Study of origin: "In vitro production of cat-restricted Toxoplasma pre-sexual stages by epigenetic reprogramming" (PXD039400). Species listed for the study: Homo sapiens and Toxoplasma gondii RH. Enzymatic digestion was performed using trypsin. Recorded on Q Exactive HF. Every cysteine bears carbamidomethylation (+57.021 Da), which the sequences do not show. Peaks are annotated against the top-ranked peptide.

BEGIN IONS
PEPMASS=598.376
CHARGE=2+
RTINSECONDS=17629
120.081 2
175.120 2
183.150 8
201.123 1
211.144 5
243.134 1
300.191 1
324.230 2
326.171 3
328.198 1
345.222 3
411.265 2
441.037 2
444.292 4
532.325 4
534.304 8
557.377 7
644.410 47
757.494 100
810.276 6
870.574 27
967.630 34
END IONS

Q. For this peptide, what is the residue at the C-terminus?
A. It is arginine (R).

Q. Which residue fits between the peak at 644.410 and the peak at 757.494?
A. The step is 113.084; leucine or isoleucine (L/I) has residue mass 113.084 and matches it.

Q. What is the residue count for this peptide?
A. Number of residues: 11.

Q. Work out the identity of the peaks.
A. {"757.494": "y7", "644.410": "y6", "967.630": "y9", "870.574": "y8", "183.150": "internal PI-28", "557.377": "y5", "211.144": "internal PI", "444.292": "y4", "326.171": "b3", "345.222": "y3", "175.120": "y1", "324.230": "internal PIL", "201.123": "a2", "328.198": "y3-17", "300.191": "internal SLV"}

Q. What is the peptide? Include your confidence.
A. LDPILSLVLGR
Chance of being right: 99%
Could also be: none close

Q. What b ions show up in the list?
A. b3.

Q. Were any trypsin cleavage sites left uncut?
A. Missed cleavages: none.